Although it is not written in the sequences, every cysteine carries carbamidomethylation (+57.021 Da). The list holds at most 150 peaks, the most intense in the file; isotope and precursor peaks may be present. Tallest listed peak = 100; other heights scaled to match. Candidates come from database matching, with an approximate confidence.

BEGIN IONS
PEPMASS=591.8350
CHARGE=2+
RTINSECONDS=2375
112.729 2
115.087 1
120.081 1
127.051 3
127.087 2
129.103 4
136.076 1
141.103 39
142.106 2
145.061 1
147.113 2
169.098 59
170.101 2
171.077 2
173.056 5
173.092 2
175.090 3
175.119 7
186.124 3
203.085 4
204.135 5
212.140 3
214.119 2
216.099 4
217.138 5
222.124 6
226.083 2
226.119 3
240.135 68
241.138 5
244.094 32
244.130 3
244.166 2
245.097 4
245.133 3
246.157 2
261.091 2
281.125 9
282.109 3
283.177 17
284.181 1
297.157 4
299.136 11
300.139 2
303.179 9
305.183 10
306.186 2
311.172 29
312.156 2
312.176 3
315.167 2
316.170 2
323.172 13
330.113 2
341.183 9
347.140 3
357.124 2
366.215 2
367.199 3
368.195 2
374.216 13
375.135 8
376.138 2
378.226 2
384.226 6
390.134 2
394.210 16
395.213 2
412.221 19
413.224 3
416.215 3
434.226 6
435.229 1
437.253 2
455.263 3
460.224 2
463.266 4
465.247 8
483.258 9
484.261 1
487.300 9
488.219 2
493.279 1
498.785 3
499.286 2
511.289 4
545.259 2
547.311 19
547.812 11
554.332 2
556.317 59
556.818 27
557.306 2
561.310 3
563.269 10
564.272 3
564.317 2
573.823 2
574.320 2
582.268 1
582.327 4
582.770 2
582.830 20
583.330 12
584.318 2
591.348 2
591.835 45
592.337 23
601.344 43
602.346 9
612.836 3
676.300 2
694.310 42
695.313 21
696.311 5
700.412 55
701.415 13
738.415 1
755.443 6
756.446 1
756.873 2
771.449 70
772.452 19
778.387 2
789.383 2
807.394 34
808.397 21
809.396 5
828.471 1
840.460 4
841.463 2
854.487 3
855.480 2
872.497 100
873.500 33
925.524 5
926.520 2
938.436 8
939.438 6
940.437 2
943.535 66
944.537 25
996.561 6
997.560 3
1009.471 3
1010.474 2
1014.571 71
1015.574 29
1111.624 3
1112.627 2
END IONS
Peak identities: 175.119 (y(1) +R) | 246.157 (y(2) +A) | 303.179 (y(3) +G) | 374.216 (y(4) +A) | 487.300 (y(5) +L) | 601.344 (y(6) +N) | 700.412 (y(7) +V) | 771.449 (y(8) +A) | 872.497 (y(9) +T) | 943.535 (y(10) +A) | 1014.571 (y(11) +A) | 1111.624 (y(12) +P) | 556.317 (y(12)^2) | 169.098 (b(2) +AP) | 240.135 (b(3) +A) | 311.172 (b(4) +A) | 412.221 (b(5) +T) | 483.258 (b(6) +A) | 582.327 (b(7) +V) | 584.318 (y(6)-17) | 854.487 (y(9)-18) | 925.524 (y(10)-18) | 463.266 (y(10)-18^2) | 996.561 (y(11)-18) | 498.785 (y(11)-18^2) | 547.311 (y(12)-18^2) | 222.124 (b(3)-18) | 394.210 (b(5)-18) | 465.247 (b(6)-18) | 564.317 (b(7)-18) | 141.103 (a(2)) | 212.140 (a(3)) | 283.177 (a(4)) | 384.226 (a(5)) | 455.263 (a(6)) | 554.332 (a(7)) | 582.830 (precursor-18^2) | 591.835 (precursor^2) | 173.092 (int(AT)) | 186.124 (int(VN-28)) | 214.119 (int(VN)) | 226.119 (int(AAT-18)) | 244.130 (int(AAT)) | 315.167 (int(AATA)) | 341.183 (int(PAAT)) | 511.289 (int(PAATAV)) | 142.106 (a(2) 13C) | 170.101 (b(2) 13C) | 241.138 (b(3) 13C) | 284.181 (a(4) 13C) | 312.176 (b(4) 13C) | 395.213 (b(5)-18 13C) | 413.224 (b(5) 13C) | 484.261 (b(6) 13C) | 499.286 (y(11)-18^2 13C) | 547.812 (y(12)-18^2 13C) | 556.818 (y(12)^2 13C) | 583.330 (precursor-18^2 13C) | 592.337 (precursor^2 13C) | 602.346 (y(6) 13C) | 701.415 (y(7) 13C) | 772.452 (y(8) 13C) | 873.500 (y(9) 13C) | 926.520 (y(10)-18 13C) | 944.537 (y(10) 13C) | 997.560 (y(11)-18 13C) | 1015.574 (y(11) 13C) | 1112.627 (y(12) 13C)
Sequence: APAATAVNLAGAR - confident, 99%
Mods: none
Formula: C50H87N17O16
Monoisotopic mass: 1181.6517 Da
Precursor mass error: +3.2 ppm
Order not shown by the fragments: none
Likely co-fragmented peptide: GDAMIMEETGK [z=2] - 147.113 (y(1)) | 173.056 (b(2)) | 204.135 (y(2)) | 244.094 (b(3)) | 305.183 (y(3)) | 375.135 (b(4)) | 434.226 (y(4)) | 488.219 (b(5)) | 563.269 (y(5)) | 694.310 (y(6)) | 807.394 (y(7)) | 938.436 (y(8)) | 1009.471 (y(9))

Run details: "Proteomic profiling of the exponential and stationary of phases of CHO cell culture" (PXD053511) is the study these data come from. The sample analysed here came from Cricetulus griseus. Sample details: strain: CHO-K1GS (non-antibody producing); material: cell pellet; medium: CD FortiCHO with 4 mM L-glutamine; treatment: cycloheximide before harvest; dose: 100 µg/ml for 5 min; time: 96 h (exponential phase). The digesting enzyme was trypsin. Mass spectrometer Orbitrap Eclipse, fragmentation HCD.